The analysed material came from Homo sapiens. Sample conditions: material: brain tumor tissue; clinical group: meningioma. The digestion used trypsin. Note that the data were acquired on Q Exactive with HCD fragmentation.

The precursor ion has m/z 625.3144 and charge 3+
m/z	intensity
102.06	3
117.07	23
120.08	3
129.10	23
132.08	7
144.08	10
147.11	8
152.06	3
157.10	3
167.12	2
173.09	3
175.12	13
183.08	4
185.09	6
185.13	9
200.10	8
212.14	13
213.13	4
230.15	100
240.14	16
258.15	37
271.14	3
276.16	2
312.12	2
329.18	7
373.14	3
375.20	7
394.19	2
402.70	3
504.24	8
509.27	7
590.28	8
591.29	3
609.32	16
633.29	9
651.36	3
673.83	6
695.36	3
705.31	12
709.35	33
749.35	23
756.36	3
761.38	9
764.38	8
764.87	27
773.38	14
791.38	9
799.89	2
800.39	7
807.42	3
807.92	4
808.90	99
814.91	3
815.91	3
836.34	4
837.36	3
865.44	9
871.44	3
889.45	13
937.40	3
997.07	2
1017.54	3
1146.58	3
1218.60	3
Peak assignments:
102.06 immonium E
117.07 a1
175.12 y1
185.13 int LA
200.10 int AQ
230.15 a2
240.14 b2-H2O
258.15 b2
271.14 int AQA
329.18 b3
375.20 y3
504.24 y4
509.27 y8++
609.32 y10++
633.29 y5
673.83 y11++
709.35 y12++
761.38 y6
764.38 y13-H2O++
764.87 y13-NH3++
773.38 y13++
799.89 y14-H2O++
800.39 y14-NH3++
808.90 y14++
865.44 y15++
871.44 y7-H2O
889.45 y7
1017.54 y8
1146.58 y9
Peptide call: (cam)-SLAQAEAEKQKEEAER
Reliability: 90%
Elemental formula: C76H128N24O31 | Calculated mass: 1872.9177 Da | Matched intensity: 72% | Backbone bonds with an ion: 14 of 15 | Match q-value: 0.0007 | Source protein: Plectin (PLEC, Q15149) | Residues: 1793-1808 | Organism: Homo sapiens | Stretches of unproven order: A14-E15